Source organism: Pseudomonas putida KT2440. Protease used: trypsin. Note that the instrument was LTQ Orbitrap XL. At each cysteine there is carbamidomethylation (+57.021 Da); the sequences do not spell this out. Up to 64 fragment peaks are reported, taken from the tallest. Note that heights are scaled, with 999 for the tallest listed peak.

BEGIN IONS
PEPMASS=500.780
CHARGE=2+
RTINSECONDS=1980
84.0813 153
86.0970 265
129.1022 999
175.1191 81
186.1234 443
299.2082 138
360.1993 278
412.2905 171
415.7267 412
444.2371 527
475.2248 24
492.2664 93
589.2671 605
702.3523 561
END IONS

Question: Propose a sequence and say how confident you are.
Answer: {"LGKINDQGR": "99%"}

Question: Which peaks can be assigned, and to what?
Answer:
K-NH3 immonium: 84.08
L/I immonium: 86.10
y1: 175.12
int(GK): 186.12
b3: 299.21
y3: 360.20
b4: 412.29
y7²⁺: 415.73
y8²⁺: 444.24
y4: 475.22
precursor-NH3²⁺: 492.27
y5: 589.27
y6: 702.35

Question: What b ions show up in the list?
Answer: b3 and b4.

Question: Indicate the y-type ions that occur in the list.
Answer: y1, y3, y4, y5, y6, y7 and y8.

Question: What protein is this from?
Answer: Outer membrane protein H1 (oprH, Q88NM2), residues 69 to 77.

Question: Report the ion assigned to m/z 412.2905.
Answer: The peak at m/z 412.2905 comes from b4, that is, the first 4 residues (LGKI), charge 1+.